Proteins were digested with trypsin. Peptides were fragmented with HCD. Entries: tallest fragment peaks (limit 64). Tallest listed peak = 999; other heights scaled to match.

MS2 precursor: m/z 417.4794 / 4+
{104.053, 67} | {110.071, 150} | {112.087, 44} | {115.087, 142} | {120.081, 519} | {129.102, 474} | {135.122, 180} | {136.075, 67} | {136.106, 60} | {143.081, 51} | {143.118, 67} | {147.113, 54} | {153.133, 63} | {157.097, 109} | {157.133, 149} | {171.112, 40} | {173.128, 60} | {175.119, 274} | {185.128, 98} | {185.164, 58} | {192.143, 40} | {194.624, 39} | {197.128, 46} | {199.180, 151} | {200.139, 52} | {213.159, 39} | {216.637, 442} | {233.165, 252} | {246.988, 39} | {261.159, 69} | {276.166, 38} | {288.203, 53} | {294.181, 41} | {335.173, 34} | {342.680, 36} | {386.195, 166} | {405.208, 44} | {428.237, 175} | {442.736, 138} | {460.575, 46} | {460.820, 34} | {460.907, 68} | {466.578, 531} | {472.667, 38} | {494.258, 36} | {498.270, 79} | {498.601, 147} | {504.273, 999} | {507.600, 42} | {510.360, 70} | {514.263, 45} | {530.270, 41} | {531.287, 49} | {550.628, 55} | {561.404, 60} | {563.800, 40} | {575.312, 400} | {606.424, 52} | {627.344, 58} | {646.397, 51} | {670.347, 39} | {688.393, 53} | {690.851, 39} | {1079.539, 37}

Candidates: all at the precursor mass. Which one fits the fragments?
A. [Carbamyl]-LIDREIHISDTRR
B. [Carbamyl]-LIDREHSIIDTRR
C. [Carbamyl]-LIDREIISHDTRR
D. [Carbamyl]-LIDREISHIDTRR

Option C. Matched b and y ion counts: 10 for A, 9 for B, 12 for C and 10 for D.

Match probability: 99%
Peak identities:
- imm(H), 110.07
- imm(R-17), 112.09
- a1, 129.10
- b1, 157.10
- y1, 175.12
- y3(2+), 216.64
- y5(2+), 342.68
- y6(2+), 386.20
- y10(3+), 428.24
- y7(2+), 442.74
- y11(3+), 466.58
- b12(3+), 498.27
- y12(3+), 504.27
- int. IDRE, 514.26
- y4-17, 530.27
- y9(2+), 563.80
- b5, 670.35
- y11-17(2+), 690.85